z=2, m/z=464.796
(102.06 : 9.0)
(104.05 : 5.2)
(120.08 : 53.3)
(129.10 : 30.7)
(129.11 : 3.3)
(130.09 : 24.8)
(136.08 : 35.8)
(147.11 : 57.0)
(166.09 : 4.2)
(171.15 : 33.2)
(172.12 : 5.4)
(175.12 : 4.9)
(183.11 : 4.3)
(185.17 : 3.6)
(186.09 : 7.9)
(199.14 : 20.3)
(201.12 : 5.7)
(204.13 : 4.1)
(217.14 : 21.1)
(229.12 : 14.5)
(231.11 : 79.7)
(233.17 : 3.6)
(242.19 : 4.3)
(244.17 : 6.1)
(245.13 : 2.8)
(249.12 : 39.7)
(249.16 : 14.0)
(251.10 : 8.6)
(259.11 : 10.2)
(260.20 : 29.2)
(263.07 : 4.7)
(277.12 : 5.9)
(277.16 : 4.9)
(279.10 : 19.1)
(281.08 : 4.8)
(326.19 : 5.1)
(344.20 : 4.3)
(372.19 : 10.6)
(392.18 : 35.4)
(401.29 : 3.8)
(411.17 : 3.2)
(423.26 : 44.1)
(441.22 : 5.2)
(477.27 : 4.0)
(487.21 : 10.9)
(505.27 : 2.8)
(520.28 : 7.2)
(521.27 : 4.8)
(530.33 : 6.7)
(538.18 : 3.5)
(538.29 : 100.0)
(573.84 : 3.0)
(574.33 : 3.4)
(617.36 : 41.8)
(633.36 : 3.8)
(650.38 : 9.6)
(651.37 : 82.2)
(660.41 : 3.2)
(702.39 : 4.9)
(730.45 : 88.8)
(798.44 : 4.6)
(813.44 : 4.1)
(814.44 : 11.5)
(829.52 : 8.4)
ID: VVISELLR, probability 99%
Monoisotopic mass: 927.5753 Da
Bond coverage: 6 of 7
From protein: DNA mismatch repair protein MutS domain protein (Celly_2831, F0RBJ8)
Taxon: Cellulophaga lytica
Observed mass: 927.577 Da
Annotated peaks:
(102.06 : 9.0) = E immonium
(104.05 : 5.2) = none
(120.08 : 53.3) = none
(129.10 : 30.7) = none
(129.11 : 3.3) = R immonium
(130.09 : 24.8) = none
(136.08 : 35.8) = none
(147.11 : 57.0) = none
(166.09 : 4.2) = none
(171.15 : 33.2) = a2+
(172.12 : 5.4) = none
(175.12 : 4.9) = y1+
(183.11 : 4.3) = none
(185.17 : 3.6) = none
(186.09 : 7.9) = none
(199.14 : 20.3) = b2+
(201.12 : 5.7) = none
(204.13 : 4.1) = none
(217.14 : 21.1) = none
(229.12 : 14.5) = none
(231.11 : 79.7) = none
(233.17 : 3.6) = none
(242.19 : 4.3) = none
(244.17 : 6.1) = none
(245.13 : 2.8) = none
(249.12 : 39.7) = none
(249.16 : 14.0) = none
(251.10 : 8.6) = none
(259.11 : 10.2) = none
(260.20 : 29.2) = none
(263.07 : 4.7) = none
(277.12 : 5.9) = none
(277.16 : 4.9) = none
(279.10 : 19.1) = none
(281.08 : 4.8) = none
(326.19 : 5.1) = none
(344.20 : 4.3) = none
(372.19 : 10.6) = none
(392.18 : 35.4) = none
(401.29 : 3.8) = y3+
(411.17 : 3.2) = none
(423.26 : 44.1) = none
(441.22 : 5.2) = none
(477.27 : 4.0) = none
(487.21 : 10.9) = none
(505.27 : 2.8) = none
(520.28 : 7.2) = none
(521.27 : 4.8) = none
(530.33 : 6.7) = y4+
(538.18 : 3.5) = none
(538.29 : 100.0) = none
(573.84 : 3.0) = none
(574.33 : 3.4) = none
(617.36 : 41.8) = y5+
(633.36 : 3.8) = none
(650.38 : 9.6) = none
(651.37 : 82.2) = none
(660.41 : 3.2) = none
(702.39 : 4.9) = none
(730.45 : 88.8) = y6+
(798.44 : 4.6) = none
(813.44 : 4.1) = none
(814.44 : 11.5) = none
(829.52 : 8.4) = y7+

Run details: Species listed for the study: Cellulophaga lytica and Pseudosulfitobacter pseudonitzschiae. Sample conditions: material: cells from agar colonies; medium: RMAR agar (1.2% agar). The proteins were cleaved with trypsin. Spectra were recorded on Orbitrap Exploris 480 using HCD fragmentation.